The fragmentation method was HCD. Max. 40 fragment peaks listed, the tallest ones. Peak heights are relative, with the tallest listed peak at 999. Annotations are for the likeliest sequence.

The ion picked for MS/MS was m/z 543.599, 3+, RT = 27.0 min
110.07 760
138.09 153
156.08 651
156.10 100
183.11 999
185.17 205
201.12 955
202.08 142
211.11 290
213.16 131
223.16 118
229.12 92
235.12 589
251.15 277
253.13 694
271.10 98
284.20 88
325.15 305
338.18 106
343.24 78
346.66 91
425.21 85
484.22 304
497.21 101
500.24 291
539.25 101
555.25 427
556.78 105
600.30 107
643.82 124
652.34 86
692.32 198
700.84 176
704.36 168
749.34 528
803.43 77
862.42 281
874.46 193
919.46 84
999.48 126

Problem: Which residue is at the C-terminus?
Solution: Histidine, H.

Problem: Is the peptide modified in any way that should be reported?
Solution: No modification to report.

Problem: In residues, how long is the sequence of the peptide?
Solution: 16 residues long.

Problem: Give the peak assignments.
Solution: 110.07 [Imm-H], 156.08 [y1], 201.12 [a2], 202.08 [int NS], 211.11 [b2-H2O], 223.16 [int LH-CO], 229.12 [b2], 235.12 [y2-H2O], 251.15 [int LH], 253.13 [y2], 325.15 [b3-H2O], 338.18 [int SLH], 346.66 [y7++], 425.21 [int SSLH], 484.22 [y5], 500.24 [y10++], 555.25 [y6], 600.30 [y12++], 643.82 [y13++], 692.32 [y7], 700.84 [y14++], 749.34 [y8], 862.42 [y9], 919.46 [b9-H2O], 999.48 [y10]

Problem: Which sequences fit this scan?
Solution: EVNSSLHLGHAGSSPH
Certainty: firm

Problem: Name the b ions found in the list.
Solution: b2.

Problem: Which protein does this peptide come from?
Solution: Chromaffin granule amine transporter (SLC18A1, P54219), residues 56 to 71.

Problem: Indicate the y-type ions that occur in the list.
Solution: y1, y2, y5, y6, y7, y8, y9, y10, y12, y13 and y14.